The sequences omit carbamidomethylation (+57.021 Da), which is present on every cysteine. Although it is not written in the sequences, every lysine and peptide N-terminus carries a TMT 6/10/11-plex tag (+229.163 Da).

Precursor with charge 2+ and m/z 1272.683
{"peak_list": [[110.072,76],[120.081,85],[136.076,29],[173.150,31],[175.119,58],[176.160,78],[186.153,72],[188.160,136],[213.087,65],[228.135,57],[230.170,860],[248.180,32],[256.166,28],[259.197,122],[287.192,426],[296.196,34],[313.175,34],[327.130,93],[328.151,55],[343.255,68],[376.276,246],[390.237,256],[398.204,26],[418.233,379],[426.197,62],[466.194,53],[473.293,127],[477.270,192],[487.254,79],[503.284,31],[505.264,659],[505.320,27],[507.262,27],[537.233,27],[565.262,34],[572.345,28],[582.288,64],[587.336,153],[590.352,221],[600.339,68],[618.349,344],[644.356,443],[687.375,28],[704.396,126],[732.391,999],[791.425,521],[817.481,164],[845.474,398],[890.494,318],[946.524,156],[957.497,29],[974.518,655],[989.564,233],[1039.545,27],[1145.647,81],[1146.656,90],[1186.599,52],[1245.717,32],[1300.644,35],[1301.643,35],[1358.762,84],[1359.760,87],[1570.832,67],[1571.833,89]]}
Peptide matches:
1. GMSLNLEPDNVGVVVFGND(-h2o)K 0.90
Modified residues: dehydration on D19 | Calculated monoisotopic mass: 2543.3460 Da | Explained intensity: 90% | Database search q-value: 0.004 | Protein: ATP synthase F(1) complex subunit alpha, mitochondrial (Atp5f1a, Q03265) | Protein positions: 104-123 | Precursor neutral mass: 2543.351 Da
Matched peaks: 120.081 immonium F; 213.087 internal PD; 228.135 internal LN; 230.170 intact tag; 256.166 internal VGV; 259.197 a1; 287.192 b1; 327.130 internal PDN; 376.276 y1; 390.237 a2; 418.233 b2; 426.197 internal PDNV; 473.293 y2; 477.270 a3; 487.254 b3-H2O; 505.264 b3; 582.288 internal PDNVGV; 587.336 y3; 590.352 a4; 600.339 b4-H2O; 618.349 b4; 644.356 y4; 704.396 a5; 732.391 b5; 791.425 y5; 817.481 a6; 845.474 b6; 890.494 y6; 946.524 a7; 957.497 b7-NH3; 974.518 b7; 989.564 y7; 1145.647 y9; 1146.656 y9 iso1; 1186.599 b9; 1300.644 b10; 1301.643 b10 iso1; 1358.762 y11; 1359.760 y11 iso1; 1570.832 y13; 1571.833 y13 iso1

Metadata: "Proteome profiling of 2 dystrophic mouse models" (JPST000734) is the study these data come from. The biological source of the sample is Mus musculus. Sample details: strain: C57BL/6 background; material: tibialis anterior muscle; health: mixed: healthy and Duchenne muscular dystrophy models; time: 16 weeks of age; multiplexed genotypes: wild type, mdx, mdx52 (3 mice each); fraction: IEF fraction 22. enzyme=trypsin. Note that the data were acquired on Q Exactive with HCD fragmentation.